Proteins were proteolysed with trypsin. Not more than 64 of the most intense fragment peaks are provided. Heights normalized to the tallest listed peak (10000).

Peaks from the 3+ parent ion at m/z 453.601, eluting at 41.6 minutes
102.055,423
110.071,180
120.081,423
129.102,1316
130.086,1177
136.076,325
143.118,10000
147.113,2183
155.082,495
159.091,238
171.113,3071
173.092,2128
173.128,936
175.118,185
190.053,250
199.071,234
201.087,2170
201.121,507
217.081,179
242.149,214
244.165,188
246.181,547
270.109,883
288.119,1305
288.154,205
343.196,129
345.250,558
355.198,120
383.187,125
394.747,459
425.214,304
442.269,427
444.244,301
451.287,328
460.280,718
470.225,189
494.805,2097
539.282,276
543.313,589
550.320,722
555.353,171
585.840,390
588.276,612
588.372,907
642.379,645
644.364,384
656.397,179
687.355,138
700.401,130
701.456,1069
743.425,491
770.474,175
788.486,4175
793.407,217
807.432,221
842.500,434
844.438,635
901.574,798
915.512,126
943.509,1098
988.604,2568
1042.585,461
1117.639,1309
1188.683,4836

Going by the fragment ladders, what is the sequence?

The neutral mass calculated from the precursor m/z 453.601 and charge 3+ is 1357.781 Da.

The y series is read from the C-terminus and starts from water plus a proton (19.018):
y1 147.113: +128.095 = K
y2 246.181: +99.068 = V
y3 345.250: +99.069 = V
y4 460.280: +115.030 = D
y5 588.372: +128.092 = K
y6 701.456: +113.084 = L/I
y7 788.486: +87.030 = S
y8 901.574: +113.088 = L/I
y9 988.604: +87.030 = S
y10 1117.639: +129.035 = E
y11 1188.683: +71.044 = A
Subtract the last y ion from the whole peptide (MH+): 170.11 = possibly A + V, or G + L/I (order not shown)

We read the b series from the N-terminus, starting from a proton (1.007):
b2 171.113: +170.106 = possibly A + V, or G + L/I (order not shown)
b3 242.149: +71.036 = A

These singly charged ions give only part of the sequence: [170.106 Da]AESLSLKDVVK. I and L are not distinguished.

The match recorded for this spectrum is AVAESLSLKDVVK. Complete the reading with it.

Gap 170.106 -> AV (170.106)
Total: 1357.782 Da calculated, 1357.781 Da from the precursor.

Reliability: confident, 99%
Fragment matches: y1 (147.113), y2 (246.181), y3 (345.250), y3²⁺ (173.128), y4 (460.280), y5 (588.372), y6 (701.456), y7 (788.486), y7²⁺ (394.747), y8 (901.574), y8²⁺ (451.287), y9 (988.604), y9²⁺ (494.805), y10 (1117.639), y11 (1188.683), b2 (171.113), b3 (242.149), y1-H2O (129.102), y1-NH3 (130.086), y4-H2O (442.269), y7-H2O (770.474), y10-H2O²⁺ (550.320), y11-H2O²⁺ (585.840), a2 (143.118), int(AE-CO) (173.092), int(ES-H2O) (199.071), int(AE) (201.087), int(SL) (201.121), int(ES) (217.081), int(AES-H2O) (270.109), int(AES) (288.119), int(SLS) (288.154), int(KDV) (343.196), int(SLKD) (444.244), immonium E (102.055)